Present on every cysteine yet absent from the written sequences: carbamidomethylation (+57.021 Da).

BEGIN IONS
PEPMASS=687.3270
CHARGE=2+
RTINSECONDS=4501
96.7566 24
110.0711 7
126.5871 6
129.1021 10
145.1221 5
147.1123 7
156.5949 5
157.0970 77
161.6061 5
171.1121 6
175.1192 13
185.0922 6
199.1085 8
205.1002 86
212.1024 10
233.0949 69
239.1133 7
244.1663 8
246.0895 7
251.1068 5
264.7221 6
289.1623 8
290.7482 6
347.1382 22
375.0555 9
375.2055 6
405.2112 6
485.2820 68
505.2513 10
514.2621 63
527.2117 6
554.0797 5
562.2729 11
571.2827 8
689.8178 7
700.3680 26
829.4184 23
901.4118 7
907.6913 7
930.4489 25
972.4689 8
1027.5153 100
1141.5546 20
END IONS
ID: TMNPTENTPVNR
Probability correct: 99%
Modifications: none | Molecular formula: C55H92N18O21S | Precursor mass error: -0.8 ppm | Bonds covered: 7 of 11 | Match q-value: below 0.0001 | Precursor neutral mass: 1372.639 Da | Order not fixed by the main ion series: T1-M2, P4-T5, N7-T8, P9-V10
Peak labels: int(PT-CO) 171.1121, y1 175.1192, int(PT) 199.1085, a2 205.1002, int(NP) 212.1024, b2 233.0949, int(MN) 246.0895, y2 289.1623, b3 347.1382, y4 485.2820, y9-H2O²⁺ 505.2513, y9²⁺ 514.2621, y10-H2O²⁺ 562.2729, y10²⁺ 571.2827, y6 700.3680, y7 829.4184, y9 1027.5153, y10 1141.5546

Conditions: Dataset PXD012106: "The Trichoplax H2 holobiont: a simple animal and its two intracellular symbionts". Sample source (organism): Trichoplax sp. H2. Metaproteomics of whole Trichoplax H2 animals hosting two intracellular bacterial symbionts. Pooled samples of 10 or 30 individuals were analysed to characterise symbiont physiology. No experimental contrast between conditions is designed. Conditions of this sample: material: whole animals. Enzyme: trypsin. Setup: Q Exactive, HCD.